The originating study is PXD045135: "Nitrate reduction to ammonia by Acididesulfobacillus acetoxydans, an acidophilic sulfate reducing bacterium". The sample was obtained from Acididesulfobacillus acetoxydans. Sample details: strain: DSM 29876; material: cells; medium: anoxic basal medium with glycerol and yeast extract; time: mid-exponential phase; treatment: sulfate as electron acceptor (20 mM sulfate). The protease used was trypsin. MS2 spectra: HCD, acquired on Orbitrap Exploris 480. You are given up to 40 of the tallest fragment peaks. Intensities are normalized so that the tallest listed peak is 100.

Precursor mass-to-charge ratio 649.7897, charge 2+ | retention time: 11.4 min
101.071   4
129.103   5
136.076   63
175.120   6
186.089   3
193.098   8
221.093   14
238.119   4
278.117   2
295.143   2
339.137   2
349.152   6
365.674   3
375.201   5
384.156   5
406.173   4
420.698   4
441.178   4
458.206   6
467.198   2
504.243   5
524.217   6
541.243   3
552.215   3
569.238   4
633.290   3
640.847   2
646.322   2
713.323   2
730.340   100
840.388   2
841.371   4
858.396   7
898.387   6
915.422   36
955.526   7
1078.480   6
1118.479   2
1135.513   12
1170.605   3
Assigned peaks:
y1 +R: 175.120
y3 +AE: 375.201
y4 +E: 504.243
y5 +E: 633.290
y6 +P: 730.340
y6++: 365.674
y7 +Q: 858.396
y8 +G: 915.422
y9 +Y: 1078.480
y10 +G: 1135.513
b2 +YG: 221.093
b3 +Y: 384.156
b4 +G: 441.178
b5 +Q: 569.238
y7-H2O: 840.388
y7-NH3: 841.371
y7-H2O++: 420.698
y8-NH3: 898.387
y10-NH3: 1118.479
b5-NH3: 552.215
a2: 193.098
a5: 541.243
internal-GQ: 186.089
internal-GYG: 278.117
internal-YGQ: 349.152
internal-GYGQ: 406.173
immonium Q: 101.071
immonium Y: 136.076
Sequence: YGYGQPEEAER, firm
Modified residues: none; Theoretical neutral mass: 1297.5575 Da; Precursor mass error: +5.7 ppm; Backbone bonds with an ion: 9 of 10; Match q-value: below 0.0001; From protein: 5'-nucleotidase (DEACI_2595, A0A8S0XY23); Species: Acididesulfobacillus acetoxydans; Residues whose order the peaks leave open: A9-E10